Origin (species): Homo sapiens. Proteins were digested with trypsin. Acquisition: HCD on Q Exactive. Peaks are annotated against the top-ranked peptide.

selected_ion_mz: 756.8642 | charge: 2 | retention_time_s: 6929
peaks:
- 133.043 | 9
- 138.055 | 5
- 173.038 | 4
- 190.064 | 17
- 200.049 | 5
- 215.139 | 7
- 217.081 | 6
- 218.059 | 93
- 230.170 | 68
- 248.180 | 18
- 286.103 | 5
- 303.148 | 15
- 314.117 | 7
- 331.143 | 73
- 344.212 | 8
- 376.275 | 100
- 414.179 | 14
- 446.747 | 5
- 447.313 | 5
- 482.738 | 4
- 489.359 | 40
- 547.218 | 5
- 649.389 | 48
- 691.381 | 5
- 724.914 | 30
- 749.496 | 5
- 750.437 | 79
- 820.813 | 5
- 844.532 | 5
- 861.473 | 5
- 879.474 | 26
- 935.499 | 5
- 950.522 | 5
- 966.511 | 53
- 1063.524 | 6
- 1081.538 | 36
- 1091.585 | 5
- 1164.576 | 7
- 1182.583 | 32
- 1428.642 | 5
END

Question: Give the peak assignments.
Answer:
376.28  y1
218.06  b2
750.44  y4
331.14  b3
230.17  cleaved tag
966.51  y6
649.39  y3
489.36  y2
1081.54  y7
1182.58  y8
879.47  y5
190.06  a2
303.15  a3
414.18  b4-H2O
133.04  a1
1164.58  y8-H2O
215.14  internal LT
1063.52  y7-H2O
217.08  internal TD
547.22  b5
861.47  y5-H2O
200.05  b2-H2O

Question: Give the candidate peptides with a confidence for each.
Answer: C(+57.02)GLTDSETC(+57.02)LK(+229.16) - high

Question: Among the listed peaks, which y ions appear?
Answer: y1, y2, y3, y4, y5, y6, y7 and y8.

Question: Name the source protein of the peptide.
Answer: Mucin-5AC (MUC5AC, P98088), residues 478 to 488.

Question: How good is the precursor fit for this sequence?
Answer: The mass error is -1.6 ppm, as the calculated m/z is 756.8654.